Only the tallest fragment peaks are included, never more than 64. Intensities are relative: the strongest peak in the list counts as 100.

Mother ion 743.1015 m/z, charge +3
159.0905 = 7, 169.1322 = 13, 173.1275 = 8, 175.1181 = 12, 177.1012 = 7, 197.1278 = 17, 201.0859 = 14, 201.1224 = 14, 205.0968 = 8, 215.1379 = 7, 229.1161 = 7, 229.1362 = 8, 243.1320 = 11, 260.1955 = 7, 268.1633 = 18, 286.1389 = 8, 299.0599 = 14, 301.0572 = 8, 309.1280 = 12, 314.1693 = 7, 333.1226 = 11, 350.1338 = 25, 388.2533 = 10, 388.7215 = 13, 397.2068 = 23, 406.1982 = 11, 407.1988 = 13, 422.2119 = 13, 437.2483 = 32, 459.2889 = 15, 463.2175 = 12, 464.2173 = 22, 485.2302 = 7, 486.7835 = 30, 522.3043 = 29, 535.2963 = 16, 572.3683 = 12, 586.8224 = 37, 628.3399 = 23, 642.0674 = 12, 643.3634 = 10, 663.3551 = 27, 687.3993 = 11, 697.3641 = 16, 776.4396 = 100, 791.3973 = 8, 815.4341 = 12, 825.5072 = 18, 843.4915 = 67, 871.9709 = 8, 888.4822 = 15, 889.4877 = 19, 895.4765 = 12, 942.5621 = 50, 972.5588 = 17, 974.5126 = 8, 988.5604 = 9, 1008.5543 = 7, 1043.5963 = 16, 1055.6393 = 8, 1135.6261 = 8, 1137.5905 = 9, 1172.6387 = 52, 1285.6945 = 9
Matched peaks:
* 260.20 = y2
* 388.25 = y3
* 459.29 = y4
* 572.37 = y5
* 687.40 = y6
* 843.49 = y8
* 942.56 = y9
* 1055.64 = y10
* 309.13 = b3
* 422.21 = b4
* 535.30 = b5
* 663.36 = b6
* 776.44 = b7
* 388.72 = b7^2
* 437.25 = b8^2
* 972.56 = b9
* 486.78 = b9^2
* 1043.60 = b10
* 522.30 = b10^2
* 1172.64 = b11
* 586.82 = b11^2
* 643.36 = b12^2
* 169.13 = int. PV-CO
* 197.13 = int. PV
* 201.09 = int. AE
* 201.12 = int. DI-CO
* 215.14 = int. EI-CO
* 229.12 = int. DI
* 243.13 = int. EI
* 268.16 = int. PVA
* 286.14 = int. GDI
* 314.17 = int. AEI
* 397.21 = int. PVAE
Leading candidate: NGHIIQLPVAEIVVGDIAQIK (confidence 99%)
Modifications: none | Elemental formula: C101H171N27O29 | Explained intensity: 66% | Bond coverage: 16 of 20 | Protein: Calcium-transporting ATPase (ATP2B4, A0A8C0SG94) | Measured neutral mass: 2226.283 Da

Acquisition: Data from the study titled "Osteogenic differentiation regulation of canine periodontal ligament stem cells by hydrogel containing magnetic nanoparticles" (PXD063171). The sample originates from Canis lupus lupus. Sample conditions: material: periodontal ligament stem cells. Cleaved with trypsin. Acquisition instrument: Q Exactive.